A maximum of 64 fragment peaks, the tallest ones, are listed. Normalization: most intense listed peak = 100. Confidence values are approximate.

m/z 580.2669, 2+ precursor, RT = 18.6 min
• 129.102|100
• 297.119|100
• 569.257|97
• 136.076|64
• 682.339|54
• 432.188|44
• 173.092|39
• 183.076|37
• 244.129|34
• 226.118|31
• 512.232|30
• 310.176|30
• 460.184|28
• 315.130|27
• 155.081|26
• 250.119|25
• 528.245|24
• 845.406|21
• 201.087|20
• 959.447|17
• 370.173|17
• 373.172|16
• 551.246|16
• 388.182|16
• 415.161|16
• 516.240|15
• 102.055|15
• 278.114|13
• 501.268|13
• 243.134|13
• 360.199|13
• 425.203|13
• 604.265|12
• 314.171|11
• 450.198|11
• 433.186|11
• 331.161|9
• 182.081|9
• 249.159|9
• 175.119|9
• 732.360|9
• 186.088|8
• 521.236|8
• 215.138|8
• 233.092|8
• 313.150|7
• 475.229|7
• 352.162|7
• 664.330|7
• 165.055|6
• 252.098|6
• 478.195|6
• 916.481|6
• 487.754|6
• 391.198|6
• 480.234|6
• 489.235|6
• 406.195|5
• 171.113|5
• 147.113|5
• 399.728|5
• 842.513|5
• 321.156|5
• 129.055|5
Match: EANYIGSDKY
ID confidence: firm
Formula: C51H74N12O19; Theoretical neutral mass: 1158.5193 Da; Mass error: -0.1 ppm; Explained intensity: 62%; Measured neutral mass: 1158.519 Da
Labelled peaks:
a1 102.055
Y immonium 136.076
int IG 171.113
a2 173.092
y1 182.081
b2-H2O 183.076
int AN 186.088
b2 201.087
int DK 244.129
int NY-CO 250.119
int NY 278.114
b3-H2O 297.119
y2 310.176
int SDK-H2O 313.150
b3 315.130
int SDK 331.161
int IGSD 373.172
int GSDK 388.182
int NYI 391.198
y3 425.203
a4 450.198
b4-H2O 460.184
b4 478.195
y4 512.232
y5-H2O 551.246
y5 569.257
y6-H2O 664.330
y6 682.339
y7 845.406
y8 959.447

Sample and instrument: Biological source: Homo sapiens. The sample: material: high density lipoprotein (HDL) particles; clinical group: chronic heart failure, NYHA class IIIb; fraction: SCX salt step 10 mM; method: 2D SCX/RP LC-MS/MS, Q Exactive. The peptide ions were fragmented by HCD.